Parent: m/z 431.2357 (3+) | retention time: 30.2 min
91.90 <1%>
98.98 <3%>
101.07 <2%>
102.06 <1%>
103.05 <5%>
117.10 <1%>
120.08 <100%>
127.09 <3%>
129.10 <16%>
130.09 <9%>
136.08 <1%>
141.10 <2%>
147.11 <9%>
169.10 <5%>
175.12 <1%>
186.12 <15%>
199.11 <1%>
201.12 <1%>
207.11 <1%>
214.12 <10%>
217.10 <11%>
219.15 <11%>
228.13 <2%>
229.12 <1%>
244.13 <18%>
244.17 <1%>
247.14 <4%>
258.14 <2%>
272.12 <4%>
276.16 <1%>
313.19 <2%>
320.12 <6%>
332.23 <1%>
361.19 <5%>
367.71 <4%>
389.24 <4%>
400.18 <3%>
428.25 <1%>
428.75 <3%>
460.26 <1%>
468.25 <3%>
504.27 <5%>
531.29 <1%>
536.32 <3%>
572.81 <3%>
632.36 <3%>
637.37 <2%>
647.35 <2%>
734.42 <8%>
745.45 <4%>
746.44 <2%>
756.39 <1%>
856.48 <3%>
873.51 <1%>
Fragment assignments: immonium Q 101.07; immonium E 102.06; immonium F 120.08; y1-H2O 129.10; y1-NH3 130.09; y1 147.11; internal DL-CO 201.12; internal VQ 228.13; internal DL 229.12; internal KD 244.13; y2-H2O 258.14; internal D(+57.02)V 272.12; y2 276.16; b2 320.12; y3 389.24; internal D(+57.02)VQ 400.18; y7-H2O 2+ 428.25; y7-NH3 2+ 428.75; y4 504.27; y9 2+ 572.81; y5 632.36; y6 745.45; y7-NH3 856.48; y7 873.51
Rank 1: FD(+57.02)VQLKDLEK (50%); or (+57.02)-FDVQLKDLEK (35%)
The doubt is over which residue is modified.
Source protein: Small ribosomal subunit protein uS8 (RPS15A, P62244) | Residues: 79-88 | Species: Homo sapiens

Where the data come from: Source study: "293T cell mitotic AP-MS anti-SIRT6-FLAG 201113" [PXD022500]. The origin of the sample is Homo sapiens. Conditions of this sample: strain: HEK293T; material: cells; treatment: paclitaxel (mitotic arrest); time: mitosis; medium: DMEM with 10% fetal bovine serum; extract: anti-FLAG immunoprecipitation, in-gel digest. Peptides were generated by digestion with trypsin. Acquisition details: instrument Q Exactive HF, fragmentation HCD.